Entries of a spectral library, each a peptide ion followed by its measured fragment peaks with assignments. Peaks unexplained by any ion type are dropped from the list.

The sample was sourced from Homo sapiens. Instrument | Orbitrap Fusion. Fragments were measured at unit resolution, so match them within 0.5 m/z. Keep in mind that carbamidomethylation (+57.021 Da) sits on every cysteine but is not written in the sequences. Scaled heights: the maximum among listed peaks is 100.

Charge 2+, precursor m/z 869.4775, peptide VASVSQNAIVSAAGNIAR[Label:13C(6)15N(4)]
171.06 19 b2
185.11 18 y1
240.13 48 b3-H2O
256.09 15 y2
258.11 28 b3
329.18 9 a4
339.20 20 b4-H2O
483.27 14 y4
540.35 20 y5
611.34 21 y6
682.37 29 y7
683.32 10 y7 isotope
757.35 11 b8
769.39 100 y8
770.35 35 y8 isotope
981.55 99 y10
982.49 41 y10 isotope
1052.57 67 y11
1053.55 28 y11 isotope
1166.58 78 y12
1167.59 35 y12 isotope
1277.58 11 y13-NH3
1294.64 34 y13
1295.62 21 y13 isotope
1364.63 16 y14-NH3
1365.56 11 y14-NH3 isotope
1381.65 91 y14
1382.70 58 y14 isotope
ID confidence: 99%

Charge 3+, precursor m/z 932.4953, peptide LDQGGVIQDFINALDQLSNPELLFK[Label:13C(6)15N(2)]
302.17 40 y2
340.12 41 b3-NH3
357.11 52 b3
415.18 42 y3
453.20 29 b5-H2O
528.32 36 y4
542.26 32 a6
570.26 47 b6
683.30 30 b7
686.50 39 b13(2+)
754.41 89 y6
755.42 36 y6 isotope
868.45 29 y7
955.48 100 y8
956.46 57 y8 isotope
1068.56 33 y9
1069.47 27 y9 isotope
1196.53 30 y10
1311.56 47 y11
1312.58 35 y11 isotope
ID confidence: 99%

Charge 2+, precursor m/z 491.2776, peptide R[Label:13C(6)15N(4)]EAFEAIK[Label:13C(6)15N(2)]
120.12 9 imm(F)
137.10 100 y1-H2O
155.03 68 y1
308.34 9 y5(2+)
343.71 15 y6(2+)
357.62 5 b6(2+)
496.19 7 b4-H2O
615.35 14 y5
616.32 6 y5 isotope
643.23 55 b5
644.22 17 b5 isotope
686.30 24 y6
687.31 10 y6 isotope
714.32 91 b6
715.31 46 b6 isotope
827.34 24 b7
828.35 13 b7 isotope
ID confidence: 99%

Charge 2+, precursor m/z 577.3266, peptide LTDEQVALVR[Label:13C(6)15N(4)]
185.08 43 y1
187.12 63 a2
197.12 12 b2-H2O
215.09 26 b2
284.17 22 y2
312.17 24 b3-H2O
397.26 21 y3
468.30 72 y4
469.19 14 y4 isotope
567.35 64 y5
678.40 14 y6-NH3
695.44 44 y6
696.54 20 y6 isotope
824.44 59 y7
825.40 24 y7 isotope
939.53 100 y8
940.49 71 y8 isotope
1040.54 51 y9
1041.54 31 y9 isotope
ID confidence: 99%

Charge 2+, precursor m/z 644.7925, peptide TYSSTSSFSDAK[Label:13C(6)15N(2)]
120.09 6 imm(F)
136.07 18 imm(Y)
155.06 8 y1
226.18 13 y2
237.10 100 a2
265.08 15 b2
341.11 6 y3
428.20 10 y4
575.27 6 y5
662.26 6 y6
749.33 12 y7
850.30 8 y8
937.37 10 y9
938.39 6 y9 isotope
1024.39 36 y10
1025.36 17 y10 isotope
ID confidence: 99%